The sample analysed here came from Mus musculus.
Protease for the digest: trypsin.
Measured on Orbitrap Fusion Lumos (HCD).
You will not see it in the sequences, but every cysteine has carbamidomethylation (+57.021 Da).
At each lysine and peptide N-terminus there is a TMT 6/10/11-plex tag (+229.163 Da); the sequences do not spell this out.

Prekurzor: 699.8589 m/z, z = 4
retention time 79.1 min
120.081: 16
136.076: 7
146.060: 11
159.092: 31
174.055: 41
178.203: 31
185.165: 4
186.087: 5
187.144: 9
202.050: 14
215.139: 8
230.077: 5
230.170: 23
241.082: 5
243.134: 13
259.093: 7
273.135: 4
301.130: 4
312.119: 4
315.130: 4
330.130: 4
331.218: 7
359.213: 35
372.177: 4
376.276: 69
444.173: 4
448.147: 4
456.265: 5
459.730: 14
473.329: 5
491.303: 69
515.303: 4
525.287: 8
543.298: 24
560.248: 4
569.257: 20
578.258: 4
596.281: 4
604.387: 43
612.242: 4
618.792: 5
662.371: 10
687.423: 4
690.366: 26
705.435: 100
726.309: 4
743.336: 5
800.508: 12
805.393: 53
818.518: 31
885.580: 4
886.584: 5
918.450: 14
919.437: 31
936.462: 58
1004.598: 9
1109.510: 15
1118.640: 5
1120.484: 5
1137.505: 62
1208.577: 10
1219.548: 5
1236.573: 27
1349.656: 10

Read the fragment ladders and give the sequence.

Neutral mass 2795.406 Da (precursor m/z 699.8589, 4+).

The y series goes from the C-terminus, and its starting value is water plus a proton (19.018):
y1 376.276: +357.258 = K(+229.16)
y2 491.303: +115.027 = D
y3 604.387: +113.084 = L/I
y4 705.435: +101.048 = T
y5 818.518: +113.083 = L/I
y6 1004.598: +186.080 = W
y7 1118.640: +114.042 = N
Spacing between the final y ion and MH+: 1677.77 = an unassigned stretch

The b ions, taken from the N-terminus, build up from a proton (1.007):
b1 359.213: +358.206 = E with the terminal +229.16
b2 456.265: +97.052 = P
b3 543.298: +87.033 = S
b4 690.366: +147.068 = F
b5 805.393: +115.027 = D
b6 919.437: +114.044 = N
b? 1137.505: +218.068 = a gap consistent with A + M(+15.99), or M + S
b? 1236.573: +99.068 = V
b? 1349.656: +113.083 = L/I

Across the two ladders, b 1349.656 to the complement of y 1118.640: 329.13 = an unassigned stretch

What the steps support is EPSFDN{218.068}VL{329.13}NWLTLDK; they leave the rest open. L = Leu or Ile.

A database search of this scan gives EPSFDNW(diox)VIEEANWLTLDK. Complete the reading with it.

The gap of 218.068 is W(diox), calculated 218.069.
The gap of 329.13 is EEA, calculated 329.122.
Peptide mass: 2795.406 Da (calculated).

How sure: 0.90
Labelled peaks:
  120.081 imm. F
  159.092 imm. W
  186.087 AN internal
  187.144 LT-CO internal
  215.139 LT internal
  230.077 DN internal
  230.170 tag ion
  241.082 EE-H2O internal
  243.134 IE internal
  259.093 EE internal
  273.135 NW-CO internal
  301.130 NW internal
  312.119 EEA-H2O internal
  315.130 EAN internal
  330.130 EEA internal
  331.218 a1
  359.213 b1
  372.177 IEE internal
  376.276 y1
  444.173 EEAN internal
  448.147 DNW(diox) internal
  456.265 b2
  491.303 y2
  515.303 a3
  525.287 b3-H2O
  543.298 b3
  604.387 y3
  662.371 a4
  687.423 y4-H2O
  690.366 b4
  705.435 y4
  800.508 y5-H2O
  805.393 b5
  818.518 y5
  919.437 b6
  1004.598 y6
  1109.510 a7
  1118.640 y7
  1120.484 b7-NH3
  1137.505 b7
  1208.577 a8
  1219.548 b8-NH3
  1236.573 b8
  1349.656 b9